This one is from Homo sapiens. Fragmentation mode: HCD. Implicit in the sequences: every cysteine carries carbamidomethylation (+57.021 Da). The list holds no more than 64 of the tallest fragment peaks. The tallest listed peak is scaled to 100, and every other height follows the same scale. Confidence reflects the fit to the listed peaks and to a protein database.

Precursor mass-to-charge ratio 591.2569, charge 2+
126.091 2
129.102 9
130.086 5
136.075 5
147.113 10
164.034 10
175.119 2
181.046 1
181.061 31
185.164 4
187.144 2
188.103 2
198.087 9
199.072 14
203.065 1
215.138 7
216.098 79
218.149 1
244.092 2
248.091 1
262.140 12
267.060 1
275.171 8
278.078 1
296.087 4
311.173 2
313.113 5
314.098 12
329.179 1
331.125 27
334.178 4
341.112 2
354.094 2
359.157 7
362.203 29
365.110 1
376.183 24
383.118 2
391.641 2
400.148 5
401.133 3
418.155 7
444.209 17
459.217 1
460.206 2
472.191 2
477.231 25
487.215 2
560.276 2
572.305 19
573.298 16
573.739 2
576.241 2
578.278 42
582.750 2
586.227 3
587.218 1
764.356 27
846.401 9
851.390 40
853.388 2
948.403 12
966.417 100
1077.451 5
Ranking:
#1 SQDSWTDSGAK (prob. 99%)
Mods: none
Error: -0.3 ppm
Intensity explained: 70%
Source protein: Methyltransferase-like protein 22 (METTL22, Q9BUU2)
Position in protein: 55-65
Annotated peaks: 129.102 (y1-H2O), 130.086 (y1-NH3), 147.113 (y1), 188.103 (a2), 198.087 (b2-H2O), 199.072 (b2-NH3), 203.065 (internal DS), 216.098 (b2), 218.149 (y2), 244.092 (internal QD), 275.171 (y3), 313.113 (b3-H2O), 314.098 (b3-NH3), 331.125 (b3), 362.203 (y4), 400.148 (b4-H2O), 401.133 (b4-NH3), 418.155 (b4), 459.217 (y5-H2O), 460.206 (y5-NH3), 477.231 (y5), 578.278 (y6), 586.227 (b5-H2O), 764.356 (y7), 851.390 (y8), 948.403 (y9-H2O), 966.417 (y9), 1077.451 (y10-NH3)